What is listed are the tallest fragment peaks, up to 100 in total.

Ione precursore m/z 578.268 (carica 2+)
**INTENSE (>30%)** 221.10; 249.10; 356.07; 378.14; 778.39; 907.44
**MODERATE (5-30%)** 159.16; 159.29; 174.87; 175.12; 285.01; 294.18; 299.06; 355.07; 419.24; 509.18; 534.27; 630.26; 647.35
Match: [Gln->pyro-Glu]-QHEMLDMLR (confidence 0.99)
Intensity explained: 67% | Cleavages seen: 6 of 8 | Source protein: Eukaryotic translation initiation factor 3 subunit H (eif-3.H, O01974) | Species: Caenorhabditis elegans | Observed mass: 1154.521 Da | Order not shown by the fragments: Q1-H2, M7-L8
Assignments:
249.10	b2
378.14	b3
221.10	a2
907.44	y7
778.39	y6
175.12	y1
534.27	y4
647.35	y5
509.18	b4
419.24	y3

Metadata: Species of origin: Caenorhabditis elegans. Conditions of this sample: material: whole worm lysate, RNA bait pulldown; time: gravid adult; medium: NGM plates with E. coli HB101. The digesting enzyme was trypsin. The spectra were recorded on Q Exactive. Where isotope peaks gave a fragment's charge, it was converted to its singly charged m/z.